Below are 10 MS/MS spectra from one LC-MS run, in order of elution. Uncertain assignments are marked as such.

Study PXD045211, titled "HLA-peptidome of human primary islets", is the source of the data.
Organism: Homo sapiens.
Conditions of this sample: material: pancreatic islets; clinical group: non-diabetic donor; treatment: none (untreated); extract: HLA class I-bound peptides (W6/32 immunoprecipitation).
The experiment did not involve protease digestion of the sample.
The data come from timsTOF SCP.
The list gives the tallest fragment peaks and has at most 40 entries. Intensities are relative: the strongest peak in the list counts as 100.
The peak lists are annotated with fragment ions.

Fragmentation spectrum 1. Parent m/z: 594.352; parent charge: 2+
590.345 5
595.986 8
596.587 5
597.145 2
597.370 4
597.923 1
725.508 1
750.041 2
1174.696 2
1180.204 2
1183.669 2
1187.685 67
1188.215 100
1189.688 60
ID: unidentified
Neutral mass: 1186.689 Da

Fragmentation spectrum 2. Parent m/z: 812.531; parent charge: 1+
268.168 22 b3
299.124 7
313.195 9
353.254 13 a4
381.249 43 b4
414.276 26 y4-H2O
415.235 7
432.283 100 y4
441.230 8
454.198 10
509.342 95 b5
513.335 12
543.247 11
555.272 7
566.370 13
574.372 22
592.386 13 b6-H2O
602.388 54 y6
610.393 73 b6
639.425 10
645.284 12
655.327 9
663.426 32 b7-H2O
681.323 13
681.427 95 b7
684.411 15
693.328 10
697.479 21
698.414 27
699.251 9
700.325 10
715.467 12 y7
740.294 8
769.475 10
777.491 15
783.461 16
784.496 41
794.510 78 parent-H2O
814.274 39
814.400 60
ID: PLGIKTAL (confident, 98%)
Bond coverage: 7 of 7
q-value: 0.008
Neutral mass: 811.524 Da

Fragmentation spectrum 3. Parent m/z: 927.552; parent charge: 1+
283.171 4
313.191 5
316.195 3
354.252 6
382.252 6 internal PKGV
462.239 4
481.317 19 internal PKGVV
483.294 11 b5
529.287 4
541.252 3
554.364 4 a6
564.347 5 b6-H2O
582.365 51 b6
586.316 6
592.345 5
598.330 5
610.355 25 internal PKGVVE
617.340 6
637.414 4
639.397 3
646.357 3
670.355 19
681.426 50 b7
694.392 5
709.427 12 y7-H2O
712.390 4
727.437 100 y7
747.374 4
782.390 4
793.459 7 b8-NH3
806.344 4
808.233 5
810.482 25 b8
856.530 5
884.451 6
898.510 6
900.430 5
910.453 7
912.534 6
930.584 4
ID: SLPKGVVEV (probable, 95%)
Bond coverage: 5 of 8
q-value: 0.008
Neutral mass: 926.545 Da

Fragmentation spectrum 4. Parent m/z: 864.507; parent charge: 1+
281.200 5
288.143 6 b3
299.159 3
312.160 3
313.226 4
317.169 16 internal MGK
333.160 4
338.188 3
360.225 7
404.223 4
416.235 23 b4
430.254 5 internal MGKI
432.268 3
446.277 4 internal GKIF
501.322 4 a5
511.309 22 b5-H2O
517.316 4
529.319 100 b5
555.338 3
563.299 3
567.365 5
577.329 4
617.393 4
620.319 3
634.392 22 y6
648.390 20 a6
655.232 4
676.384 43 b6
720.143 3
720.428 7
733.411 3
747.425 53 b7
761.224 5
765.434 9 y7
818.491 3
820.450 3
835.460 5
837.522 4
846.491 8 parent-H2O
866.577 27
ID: VMGKIFAV (confident, 98%)
Bond coverage: 7 of 7
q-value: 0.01
Neutral mass: 863.500 Da

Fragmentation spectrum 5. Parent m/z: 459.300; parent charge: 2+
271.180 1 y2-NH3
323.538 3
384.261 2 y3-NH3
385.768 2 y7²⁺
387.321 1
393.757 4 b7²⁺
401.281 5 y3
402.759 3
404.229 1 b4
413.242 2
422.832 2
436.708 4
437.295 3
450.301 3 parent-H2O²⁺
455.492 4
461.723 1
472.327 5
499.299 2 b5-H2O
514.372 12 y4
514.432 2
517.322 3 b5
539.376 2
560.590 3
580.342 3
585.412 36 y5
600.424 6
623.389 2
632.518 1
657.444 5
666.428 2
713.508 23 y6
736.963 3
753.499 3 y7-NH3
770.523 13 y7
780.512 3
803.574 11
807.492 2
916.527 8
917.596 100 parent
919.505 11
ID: FGKAILRI (confident, 98%)
Bond coverage: 6 of 7
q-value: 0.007
Neutral mass: 916.585 Da

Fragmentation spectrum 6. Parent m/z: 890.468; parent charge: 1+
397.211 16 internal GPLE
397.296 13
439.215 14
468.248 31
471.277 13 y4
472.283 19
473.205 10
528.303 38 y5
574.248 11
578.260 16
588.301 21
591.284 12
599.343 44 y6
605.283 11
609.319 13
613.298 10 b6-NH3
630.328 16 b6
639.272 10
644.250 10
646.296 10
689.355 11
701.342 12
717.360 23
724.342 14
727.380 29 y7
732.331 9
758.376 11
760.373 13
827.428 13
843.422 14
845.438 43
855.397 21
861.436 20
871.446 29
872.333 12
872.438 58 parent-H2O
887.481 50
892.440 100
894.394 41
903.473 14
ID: YQAGPLEL (probable, 95%)
Bond coverage: 5 of 7
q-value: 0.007
Neutral mass: 889.461 Da

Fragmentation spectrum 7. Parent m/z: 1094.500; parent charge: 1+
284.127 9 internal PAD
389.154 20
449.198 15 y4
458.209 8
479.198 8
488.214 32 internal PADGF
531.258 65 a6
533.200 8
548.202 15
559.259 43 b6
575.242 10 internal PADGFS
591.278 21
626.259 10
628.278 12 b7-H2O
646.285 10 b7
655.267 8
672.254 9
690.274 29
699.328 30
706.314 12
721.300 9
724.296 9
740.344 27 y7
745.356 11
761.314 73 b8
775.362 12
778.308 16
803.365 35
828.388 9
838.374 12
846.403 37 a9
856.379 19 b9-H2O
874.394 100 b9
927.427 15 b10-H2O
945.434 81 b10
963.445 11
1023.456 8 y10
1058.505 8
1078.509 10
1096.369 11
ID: APADGFSDLAM (probable, 95%)
Bond coverage: 7 of 10
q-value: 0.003
Neutral mass: 1093.493 Da

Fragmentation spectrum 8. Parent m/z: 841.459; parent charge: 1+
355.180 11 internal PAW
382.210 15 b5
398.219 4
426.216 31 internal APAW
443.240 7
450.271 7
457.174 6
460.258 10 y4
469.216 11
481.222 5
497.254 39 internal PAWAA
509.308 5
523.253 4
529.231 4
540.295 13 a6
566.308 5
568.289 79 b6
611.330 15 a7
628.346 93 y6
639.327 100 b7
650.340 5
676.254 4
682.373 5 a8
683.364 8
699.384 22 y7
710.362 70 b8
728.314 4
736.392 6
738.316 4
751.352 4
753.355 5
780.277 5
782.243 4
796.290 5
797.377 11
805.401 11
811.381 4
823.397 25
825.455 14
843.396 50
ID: AAAPAWAAL (probable, 95%)
Bond coverage: 6 of 8
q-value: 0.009
Neutral mass: 840.452 Da

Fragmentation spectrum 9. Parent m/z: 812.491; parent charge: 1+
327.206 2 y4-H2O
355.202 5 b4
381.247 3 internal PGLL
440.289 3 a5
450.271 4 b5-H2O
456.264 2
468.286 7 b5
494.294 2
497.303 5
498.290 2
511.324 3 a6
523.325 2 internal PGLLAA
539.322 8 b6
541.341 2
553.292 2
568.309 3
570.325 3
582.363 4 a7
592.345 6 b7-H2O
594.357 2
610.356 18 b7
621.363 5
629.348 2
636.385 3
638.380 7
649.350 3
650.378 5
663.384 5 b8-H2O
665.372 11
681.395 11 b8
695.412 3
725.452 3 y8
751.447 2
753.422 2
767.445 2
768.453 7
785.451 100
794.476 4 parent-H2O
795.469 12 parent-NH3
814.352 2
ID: SPGLLAAAL (probable, 95%)
Bond coverage: 6 of 8
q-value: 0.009
Neutral mass: 811.484 Da

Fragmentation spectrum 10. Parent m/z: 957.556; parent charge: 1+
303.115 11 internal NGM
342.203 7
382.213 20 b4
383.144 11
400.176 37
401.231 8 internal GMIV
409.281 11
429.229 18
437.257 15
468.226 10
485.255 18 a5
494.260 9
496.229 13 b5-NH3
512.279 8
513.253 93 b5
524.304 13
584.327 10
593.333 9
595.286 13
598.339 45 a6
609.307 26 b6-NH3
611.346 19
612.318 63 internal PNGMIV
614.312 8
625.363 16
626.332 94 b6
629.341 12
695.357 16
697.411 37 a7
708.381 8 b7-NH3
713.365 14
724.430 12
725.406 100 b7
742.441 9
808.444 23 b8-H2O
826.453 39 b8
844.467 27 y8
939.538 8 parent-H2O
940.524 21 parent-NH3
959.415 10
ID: LPNGMIVTL (probable, 95%)
Bond coverage: 6 of 8
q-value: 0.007
Neutral mass: 956.549 Da